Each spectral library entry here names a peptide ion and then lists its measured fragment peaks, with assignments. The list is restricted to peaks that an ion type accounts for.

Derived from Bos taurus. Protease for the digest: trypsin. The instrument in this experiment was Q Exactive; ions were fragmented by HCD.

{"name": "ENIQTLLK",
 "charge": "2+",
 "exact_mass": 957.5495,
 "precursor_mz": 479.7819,
 "mz": [147.113, 226.082, 244.092, 260.197, 339.165, 373.279, 474.328, 584.370, 585.365, 602.384],
 "int": [100, 34, 27, 46, 20, 21, 57, 22, 58, 54],
 "ann": ["y1", "b2-H2O", "b2", "y2", "b3-H2O", "y3", "y4", "y5-H2O", "y5-NH3", "y5"]}
Estimated probability: 0.99

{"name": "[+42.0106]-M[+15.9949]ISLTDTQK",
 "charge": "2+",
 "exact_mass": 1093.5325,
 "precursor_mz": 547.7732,
 "mz": [147.113, 190.053, 376.218, 515.773, 592.294, 705.376, 792.408, 905.494],
 "int": [23, 100, 14, 10, 24, 21, 49, 39],
 "ann": ["y1", "b1", "y3", "precursor-CH4SO++", "y5", "y6", "y7", "y8"]}
Estimated probability: 0.99

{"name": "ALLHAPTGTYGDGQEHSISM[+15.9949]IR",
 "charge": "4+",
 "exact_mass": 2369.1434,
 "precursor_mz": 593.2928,
 "mz": [157.134, 175.119, 185.129, 201.123, 251.151, 288.204, 322.188, 435.272, 506.308, 587.285, 641.314, 644.797, 658.386, 664.306, 673.311, 704.405, 722.386, 722.847, 754.846, 761.432, 795.443, 815.896, 844.477, 859.438, 862.474, 988.476],
 "int": [17, 21, 15, 10, 14, 7, 7, 7, 36, 25, 28, 18, 12, 19, 100, 8, 22, 16, 28, 10, 7, 9, 20, 13, 21, 9],
 "ann": ["a2", "y1", "b2", "internal SI", "internal LH", "y2", "internal LHA", "b4", "b5", "y10++", "y12-CH4SO++", "y11++", "y6-CH4SO", "y12-H2O++", "y12++", "b7", "y6", "y13-CH4SO++", "y13++", "b8", "y7-CH4SO", "b16-H2O++", "b9-H2O", "y7", "b9", "y8"]}
Estimated probability: 0.99